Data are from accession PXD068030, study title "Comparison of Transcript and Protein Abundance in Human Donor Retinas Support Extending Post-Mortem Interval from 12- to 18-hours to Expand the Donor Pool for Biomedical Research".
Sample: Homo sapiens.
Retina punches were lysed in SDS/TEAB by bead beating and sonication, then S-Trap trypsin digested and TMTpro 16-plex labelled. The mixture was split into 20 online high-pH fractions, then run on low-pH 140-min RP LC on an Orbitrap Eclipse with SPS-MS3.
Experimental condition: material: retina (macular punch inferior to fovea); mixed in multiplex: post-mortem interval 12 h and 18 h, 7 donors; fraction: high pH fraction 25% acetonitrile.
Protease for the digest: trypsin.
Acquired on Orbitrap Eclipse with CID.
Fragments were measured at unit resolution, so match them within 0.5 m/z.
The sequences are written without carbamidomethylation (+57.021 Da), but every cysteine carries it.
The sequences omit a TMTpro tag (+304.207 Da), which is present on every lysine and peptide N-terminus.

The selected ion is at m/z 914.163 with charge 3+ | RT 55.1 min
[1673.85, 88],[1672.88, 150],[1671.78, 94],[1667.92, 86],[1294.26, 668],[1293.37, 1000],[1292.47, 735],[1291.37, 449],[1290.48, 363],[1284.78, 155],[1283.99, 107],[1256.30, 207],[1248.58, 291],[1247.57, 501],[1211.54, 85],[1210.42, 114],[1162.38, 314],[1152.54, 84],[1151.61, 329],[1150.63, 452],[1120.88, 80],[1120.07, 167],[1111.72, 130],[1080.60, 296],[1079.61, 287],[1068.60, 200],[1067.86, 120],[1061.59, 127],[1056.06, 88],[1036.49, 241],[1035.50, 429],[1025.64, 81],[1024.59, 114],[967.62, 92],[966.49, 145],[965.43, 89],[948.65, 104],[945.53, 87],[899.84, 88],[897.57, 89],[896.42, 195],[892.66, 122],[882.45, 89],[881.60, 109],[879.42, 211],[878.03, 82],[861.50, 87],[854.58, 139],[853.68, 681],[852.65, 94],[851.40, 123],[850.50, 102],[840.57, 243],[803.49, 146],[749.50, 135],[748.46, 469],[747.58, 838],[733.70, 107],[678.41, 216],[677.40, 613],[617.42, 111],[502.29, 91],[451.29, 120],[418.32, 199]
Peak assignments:
502.29: y5
851.40: y8
1035.50: y10
1150.63: y11
1247.57: y12
840.57: y13^2+
948.65: y15^2+
1067.86: y18^2+
1162.38: y20^2+
418.32: b1
1061.59: b8
747.58: b9^2+
853.68: b11^2+
945.53: b13^2+
1056.06: b15^2+
1120.07: b16^2+
1283.99: b20^2+
1036.49: y10 iso1
1151.61: y11 iso1
1248.58: y12 iso1
Interpretation: LTSPAASEKPDLAGYEAQGAR
Probability correct: 98%
Chemical formula: C107[13C]14H196N28[15N]4O39 | Monoisotopic mass: 2739.4689 Da | Matched intensity: 38% | Protein: G-protein-signaling modulator 1 (GPSM1, Q86YR5) | Protein positions: 385-405 | Taxon: Homo sapiens | Residues the ladder does not order: T2-S3, P4-A6, S7-E8, L12-A13, G14-Y15, A17-A20